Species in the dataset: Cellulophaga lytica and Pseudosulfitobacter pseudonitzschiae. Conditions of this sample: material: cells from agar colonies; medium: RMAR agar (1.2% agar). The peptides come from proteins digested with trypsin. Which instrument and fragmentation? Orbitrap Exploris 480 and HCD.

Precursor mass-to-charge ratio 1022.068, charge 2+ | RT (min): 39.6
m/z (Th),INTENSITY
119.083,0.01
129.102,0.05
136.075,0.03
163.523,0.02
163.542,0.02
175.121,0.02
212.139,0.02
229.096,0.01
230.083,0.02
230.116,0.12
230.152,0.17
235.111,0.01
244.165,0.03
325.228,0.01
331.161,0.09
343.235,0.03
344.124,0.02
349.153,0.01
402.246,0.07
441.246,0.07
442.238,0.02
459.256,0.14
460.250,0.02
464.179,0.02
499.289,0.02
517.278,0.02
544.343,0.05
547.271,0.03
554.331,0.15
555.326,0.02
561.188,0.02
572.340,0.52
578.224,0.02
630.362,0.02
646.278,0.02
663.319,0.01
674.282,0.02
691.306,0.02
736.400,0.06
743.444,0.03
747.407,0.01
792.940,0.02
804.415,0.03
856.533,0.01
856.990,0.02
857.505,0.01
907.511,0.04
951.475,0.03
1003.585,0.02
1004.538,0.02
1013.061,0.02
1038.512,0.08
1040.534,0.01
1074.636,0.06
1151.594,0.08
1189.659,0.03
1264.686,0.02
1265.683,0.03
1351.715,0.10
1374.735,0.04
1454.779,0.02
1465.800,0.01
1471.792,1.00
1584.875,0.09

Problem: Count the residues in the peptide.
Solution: 18 residues in total.

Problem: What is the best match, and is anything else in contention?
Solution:
#1 TQTKIPGQDAFIILDNIR (0.99)

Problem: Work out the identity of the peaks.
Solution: 175.121 -> y1 | 212.139 -> internal-TK-H2O | 230.116 -> b2 | 230.152 -> internal-TK | 331.161 -> b3 | 343.235 -> internal-TKI | 402.246 -> y3 | 441.246 -> b4-H2O | 442.238 -> b4-NH3 | 459.256 -> b4 | 517.278 -> y4 | 544.343 -> a5 | 554.331 -> b5-H2O | 572.340 -> b5 | 630.362 -> y5 | 736.400 -> y13++ | 743.444 -> y6 | 792.940 -> y14++ | 856.533 -> y7 | 856.990 -> y15++ | 907.511 -> y16++ | 1003.585 -> y8 | 1013.061 -> p-H2O++ | 1040.534 -> b10 | 1074.636 -> y9 | 1189.659 -> y10 | 1374.735 -> y12 | 1454.779 -> y13-NH3 | 1471.792 -> y13 | 1584.875 -> y14
Looks chimeric with: YANDNISILSFGSISSEPK (2+), giving 244.165 -> y2 | 349.153 -> b3 | 464.179 -> b4 | 547.271 -> y5 | 578.224 -> b5 | 691.306 -> b6 | 804.415 -> y8 | 951.475 -> y9 | 1038.512 -> y10 | 1151.594 -> y11 | 1264.686 -> y12 | 1351.715 -> y13